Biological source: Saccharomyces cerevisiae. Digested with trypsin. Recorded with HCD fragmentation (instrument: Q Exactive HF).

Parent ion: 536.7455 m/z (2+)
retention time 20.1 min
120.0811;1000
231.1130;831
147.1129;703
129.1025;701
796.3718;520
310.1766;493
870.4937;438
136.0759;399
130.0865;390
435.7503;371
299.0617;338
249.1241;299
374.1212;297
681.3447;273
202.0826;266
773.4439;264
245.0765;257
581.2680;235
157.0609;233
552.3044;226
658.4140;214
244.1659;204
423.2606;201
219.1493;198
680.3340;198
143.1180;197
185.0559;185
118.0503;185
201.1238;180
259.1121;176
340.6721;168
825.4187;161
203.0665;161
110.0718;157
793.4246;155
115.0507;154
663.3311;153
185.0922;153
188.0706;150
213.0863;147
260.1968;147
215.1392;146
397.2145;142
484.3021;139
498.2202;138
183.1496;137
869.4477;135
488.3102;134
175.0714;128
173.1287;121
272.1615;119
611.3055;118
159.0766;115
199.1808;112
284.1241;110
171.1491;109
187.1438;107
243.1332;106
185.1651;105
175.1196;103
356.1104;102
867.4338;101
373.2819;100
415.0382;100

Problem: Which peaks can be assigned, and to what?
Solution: 120.0811 (F immonium) | 129.1025 (y1-18) | 130.0865 (y1-17) | 136.0759 (Y immonium) | 147.1129 (y1) | 249.1241 (a2) | 310.1766 (y2) | 356.1104 (int. DEE-18) | 374.1212 (int. DEE) | 423.2606 (y3) | 552.3044 (y4) | 663.3311 (y5-18) | 681.3447 (y5) | 796.3718 (y6)

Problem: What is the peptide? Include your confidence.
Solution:
1. EFDEELYK	99%

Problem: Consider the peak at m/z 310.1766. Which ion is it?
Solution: m/z 310.1766 is identified as y2, representing the last 2 residues (YK), charge 1+.